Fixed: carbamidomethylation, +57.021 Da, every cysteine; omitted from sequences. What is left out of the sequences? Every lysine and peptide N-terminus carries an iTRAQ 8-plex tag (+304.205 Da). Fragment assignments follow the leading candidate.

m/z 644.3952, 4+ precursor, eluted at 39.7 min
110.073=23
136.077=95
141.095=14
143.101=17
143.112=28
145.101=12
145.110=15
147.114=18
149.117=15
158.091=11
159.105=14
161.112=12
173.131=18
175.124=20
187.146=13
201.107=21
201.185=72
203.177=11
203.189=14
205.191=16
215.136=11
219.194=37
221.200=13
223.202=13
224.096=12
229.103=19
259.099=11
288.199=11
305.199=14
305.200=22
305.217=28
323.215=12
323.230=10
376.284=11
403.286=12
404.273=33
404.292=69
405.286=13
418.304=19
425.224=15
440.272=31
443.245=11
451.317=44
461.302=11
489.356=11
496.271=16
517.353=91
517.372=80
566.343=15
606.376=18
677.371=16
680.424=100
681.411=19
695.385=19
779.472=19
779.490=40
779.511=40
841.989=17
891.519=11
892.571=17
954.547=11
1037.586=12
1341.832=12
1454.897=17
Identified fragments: 451.317 = y1+ +K, 566.343 = y2+ +D, 695.385 = y3+ +E, 1341.832 = y6+ +TIK, 1454.897 = y7+ +L, 841.989 = y9++ +PM, 404.273 = b1+ +V, 517.372 = b2+ +I, 680.424 = b3+ +Y, 779.490 = b4+ +V, 892.571 = b5+ +L, 677.371 = y3-H2O+, 376.284 = a1+, 136.077 = imm(Y)
Candidate sequences:
1. VIYVLPMLTIKEDK (0.99)
Mass error: -4.6 ppm
Intensity explained: 34%
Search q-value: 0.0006
Protein match: leucine--tRNA ligase (LARS1, A0ABI7Y1U2)
Organism: Felis catus

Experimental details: Species of origin: Felis catus. The sample: time: 7 days post-infection. Digestion protease: trypsin. The experiment used TripleTOF 5600 as its mass spectrometer.